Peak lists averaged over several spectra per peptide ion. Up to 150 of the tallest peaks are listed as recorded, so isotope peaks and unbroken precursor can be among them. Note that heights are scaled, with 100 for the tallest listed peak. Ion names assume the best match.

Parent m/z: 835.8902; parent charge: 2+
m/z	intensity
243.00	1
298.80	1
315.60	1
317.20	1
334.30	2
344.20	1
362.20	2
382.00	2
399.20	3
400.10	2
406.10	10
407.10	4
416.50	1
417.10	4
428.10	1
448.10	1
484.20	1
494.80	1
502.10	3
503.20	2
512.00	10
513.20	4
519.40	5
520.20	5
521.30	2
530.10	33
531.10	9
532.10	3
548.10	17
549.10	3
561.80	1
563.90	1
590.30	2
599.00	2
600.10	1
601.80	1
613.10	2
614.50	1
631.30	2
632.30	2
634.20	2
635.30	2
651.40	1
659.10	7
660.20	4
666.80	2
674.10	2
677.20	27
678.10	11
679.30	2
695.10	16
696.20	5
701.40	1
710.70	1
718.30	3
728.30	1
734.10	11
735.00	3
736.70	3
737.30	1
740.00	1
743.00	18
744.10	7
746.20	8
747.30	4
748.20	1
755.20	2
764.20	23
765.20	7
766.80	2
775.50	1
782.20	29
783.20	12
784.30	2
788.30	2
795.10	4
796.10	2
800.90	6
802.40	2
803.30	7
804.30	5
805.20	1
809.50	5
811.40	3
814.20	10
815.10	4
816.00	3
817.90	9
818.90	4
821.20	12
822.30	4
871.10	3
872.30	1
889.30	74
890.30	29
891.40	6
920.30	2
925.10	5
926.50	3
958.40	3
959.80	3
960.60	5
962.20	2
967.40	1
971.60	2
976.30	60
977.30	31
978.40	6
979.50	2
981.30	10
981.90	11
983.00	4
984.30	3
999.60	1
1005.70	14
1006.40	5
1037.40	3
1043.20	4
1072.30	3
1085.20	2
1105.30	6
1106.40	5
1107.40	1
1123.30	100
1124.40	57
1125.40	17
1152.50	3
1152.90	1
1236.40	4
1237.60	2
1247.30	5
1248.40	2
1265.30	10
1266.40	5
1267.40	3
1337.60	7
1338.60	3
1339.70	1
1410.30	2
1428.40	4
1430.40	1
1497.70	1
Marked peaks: 1123.30 -> y10+; 889.30 -> y8+; 976.30 -> y9+; 1124.40 -> y10+ isotope; 530.10 -> b5-H2O+; 977.30 -> y9+ isotope; 782.20 -> b7+; 890.30 -> y8+ isotope; 677.20 -> b6-H2O+; 764.20 -> b7-H2O+; 743.00 -> y13++; 548.10 -> b5+; 695.10 -> b6+; 783.20 -> b7+ isotope; 821.20 -> b8-H2O+; 678.10 -> b6-H2O+ isotope; 1265.30 -> b12+; 406.10 -> y3+; 814.20 -> y7-H2O+; 531.10 -> b5-H2O+ isotope; 765.20 -> b7-H2O+ isotope; 1337.60 -> y12+; 1105.30 -> y10-H2O+; 1266.40 -> b12+ isotope; 696.20 -> b6+ isotope; 815.10 -> y7-H2O+ isotope; 1236.40 -> y11+; 822.30 -> b8-H2O+ isotope; 417.10 -> b4-H2O+; 1428.40 -> b13+; 1338.60 -> y12+ isotope; 549.10 -> b5+ isotope; 1152.50 -> b11+; 958.40 -> y9-H2O+; 1037.40 -> b10+; 634.20 -> y5+; 1237.60 -> y11+ isotope
Candidates, best first:
- SVM(ox)TLFSGPTDIYSH (99%)
Modifications: oxidation on M3

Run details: The specimen is from Escherichia coli. Ions fragmented via CID. Fragment tolerance: 0.5 m/z.